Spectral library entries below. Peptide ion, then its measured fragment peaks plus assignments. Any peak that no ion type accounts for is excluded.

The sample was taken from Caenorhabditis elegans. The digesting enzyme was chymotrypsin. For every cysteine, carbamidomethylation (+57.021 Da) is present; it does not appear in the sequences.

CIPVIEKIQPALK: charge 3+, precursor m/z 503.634
129.102[85] = y1-H2O
130.086[37] = y1-NH3
133.043[72] = a1
147.113[56] = y1
169.097[28] = internal PA
169.134[299] = internal PV-CO
185.165[28] = internal VI-CO
197.129[283] = internal PV
213.160[18] = internal VI
240.134[42] = internal EK-H2O
242.150[17] = internal IQ
242.187[15] = y2-H2O
246.127[1000] = a2
258.146[13] = internal EK
260.197[54] = y2
274.122[69] = b2
282.182[38] = internal PAL
310.213[65] = internal IPV
331.234[16] = y3
371.229[19] = internal IEK
410.277[14] = y4-H2O
428.287[262] = y4
439.256[50] = internal PVIE
484.315[17] = internal IEKI
556.347[47] = y5
567.351[32] = internal PVIEK
669.431[98] = y6
680.435[33] = internal PVIEKI
797.525[123] = y7
908.559[45] = y8-H2O
926.568[177] = y8
1039.652[237] = y9
1138.721[86] = y10
1235.775[148] = y11
Confidence: 99%

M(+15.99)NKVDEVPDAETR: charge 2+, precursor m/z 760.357
175.119[72] = y1
198.088[52] = b2-CH4SO
213.087[21] = internal PD
243.146[44] = internal NK
245.059[54] = b2-NH3
245.077[28] = internal DE
259.140[39] = y2-NH3
262.086[165] = b2
276.167[318] = y2
284.124[40] = internal PDA
326.183[31] = b3-CH4SO
344.145[51] = internal VDE
372.170[18] = b3-H2O
373.155[123] = b3-NH3
390.182[88] = b3
405.210[22] = y3
413.167[53] = internal PDAE
425.252[132] = b4-CH4SO
461.255[37] = a4
471.239[21] = b4-H2O
476.248[465] = y4
489.250[105] = b4
514.217[22] = internal PDAET
540.278[36] = b5-CH4SO
574.247[24] = y5-NH3
591.277[20] = y5
604.278[35] = b5
669.320[28] = b6-CH4SO
671.302[79] = y6-NH3
688.327[701] = y6
733.324[22] = b6
768.388[29] = b7-CH4SO
787.395[281] = y7
832.388[32] = b7
898.428[67] = y8-H2O
916.439[365] = y8
1013.456[39] = y9-H2O
1031.467[1000] = y9
1130.534[663] = y10
1258.631[176] = y11
1372.670[27] = y12
Confidence: 99%

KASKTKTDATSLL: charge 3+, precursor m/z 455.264
132.102[1000] = y1
183.113[114] = b2-NH3
200.140[116] = b2
245.187[137] = y2
270.109[64] = internal TDA-H2O
287.172[70] = b3
288.120[77] = internal TDA
415.268[120] = b4
516.318[64] = b5
644.412[55] = b6
842.475[56] = b8-H2O
860.488[109] = b8
931.524[241] = b9
1014.559[140] = b10-H2O
1101.597[207] = b11-H2O
1119.606[300] = b11
Confidence: 99%

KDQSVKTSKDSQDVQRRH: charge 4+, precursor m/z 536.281
226.118[187] = b2-H2O
244.129[185] = b2
331.126[185] = internal DQS
540.279[276] = b5-H2O
558.290[221] = b5
626.315[183] = y10-NH3^2+
686.385[165] = b6
695.407[537] = y5
784.404[267] = y13-NH3^2+
1025.525[754] = y8
1140.552[665] = y9
1268.646[344] = y10
1355.682[778] = y11
1438.706[140] = y12-H2O
1456.728[1000] = y12
1584.827[420] = y13
1770.931[259] = y15
2014.010[793] = y17
Confidence: 99%